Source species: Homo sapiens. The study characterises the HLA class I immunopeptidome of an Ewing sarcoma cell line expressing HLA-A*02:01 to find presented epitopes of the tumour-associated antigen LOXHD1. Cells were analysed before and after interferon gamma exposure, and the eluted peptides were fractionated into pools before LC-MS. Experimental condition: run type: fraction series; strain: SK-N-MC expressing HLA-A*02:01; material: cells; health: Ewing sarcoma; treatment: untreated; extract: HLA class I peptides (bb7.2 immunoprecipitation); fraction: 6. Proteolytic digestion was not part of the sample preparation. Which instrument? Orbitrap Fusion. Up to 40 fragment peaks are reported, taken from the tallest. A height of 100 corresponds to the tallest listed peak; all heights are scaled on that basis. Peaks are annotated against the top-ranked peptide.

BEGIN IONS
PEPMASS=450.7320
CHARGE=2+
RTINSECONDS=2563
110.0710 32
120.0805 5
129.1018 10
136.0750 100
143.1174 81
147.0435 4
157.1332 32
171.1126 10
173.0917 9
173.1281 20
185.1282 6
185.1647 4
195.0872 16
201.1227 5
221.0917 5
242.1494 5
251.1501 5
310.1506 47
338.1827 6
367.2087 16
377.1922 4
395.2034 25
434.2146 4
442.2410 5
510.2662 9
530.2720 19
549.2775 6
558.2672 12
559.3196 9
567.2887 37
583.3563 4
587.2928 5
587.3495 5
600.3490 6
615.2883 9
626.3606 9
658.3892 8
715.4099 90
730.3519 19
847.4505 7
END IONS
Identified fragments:
  173.0917 y2+ +GP
  310.1506 y3+ +H
  510.2662 y5+ +SI
  567.2887 y6+ +G
  730.3519 y7+ +Y
  171.1126 b2+ +GL
  549.2775 y6-H2O+
  143.1174 a2+
  173.1281 SI-CO internal
  195.0872 HG internal
  201.1227 SI internal
  221.0917 YG internal
  251.1501 IH internal
  338.1827 SIH internal
  395.2034 GSIH internal
  110.0710 H immonium
  136.0750 Y immonium
Match: GLYGSIHGP
Confidence in the match: 0.99
Alternatives: none
Monoisotopic mass: 899.4501 Da; Error: -0.7 ppm; Intensity explained: 61%; Cleavages seen: 5 of 8; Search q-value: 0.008